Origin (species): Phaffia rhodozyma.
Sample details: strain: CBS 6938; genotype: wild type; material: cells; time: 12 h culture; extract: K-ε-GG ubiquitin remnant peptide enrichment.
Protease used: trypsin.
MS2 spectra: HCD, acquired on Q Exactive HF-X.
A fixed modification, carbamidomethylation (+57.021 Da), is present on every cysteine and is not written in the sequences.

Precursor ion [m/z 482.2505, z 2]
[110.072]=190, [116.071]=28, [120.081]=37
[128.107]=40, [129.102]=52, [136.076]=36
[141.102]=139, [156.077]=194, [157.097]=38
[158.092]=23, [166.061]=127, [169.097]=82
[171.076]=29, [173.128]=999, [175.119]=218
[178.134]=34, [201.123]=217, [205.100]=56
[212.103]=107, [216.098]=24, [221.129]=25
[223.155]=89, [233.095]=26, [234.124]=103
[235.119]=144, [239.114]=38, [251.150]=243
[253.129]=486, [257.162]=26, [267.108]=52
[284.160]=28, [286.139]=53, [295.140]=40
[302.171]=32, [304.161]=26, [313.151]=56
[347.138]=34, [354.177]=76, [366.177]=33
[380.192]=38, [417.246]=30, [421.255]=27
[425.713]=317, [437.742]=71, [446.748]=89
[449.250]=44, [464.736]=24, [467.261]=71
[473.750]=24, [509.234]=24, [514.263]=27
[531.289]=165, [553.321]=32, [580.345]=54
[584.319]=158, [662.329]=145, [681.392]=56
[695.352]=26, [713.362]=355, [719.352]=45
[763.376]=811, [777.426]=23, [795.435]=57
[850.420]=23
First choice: TVTMNLER (99%)
Formula: C39H70N12O14S
Monoisotopic mass: 962.4855 Da
Error: +1.0 ppm
Matched intensity: 39%
Backbone bonds with an ion: 6 of 7
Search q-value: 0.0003
Protein: -domain-containing protein (A0A0F7SVY1)
Position in protein: 44-51
Order not shown by the fragments: T1-V2
Fragment assignments:
- y1-NH3, 158.092
- a2, 173.128
- y1, 175.119
- b2, 201.123
- b3-H2O, 284.160
- b3, 302.171
- y2, 304.161
- int(TMN), 347.138
- y3, 417.246
- y4-NH3, 514.263
- y4, 531.289
- y5, 662.329
- y6, 763.376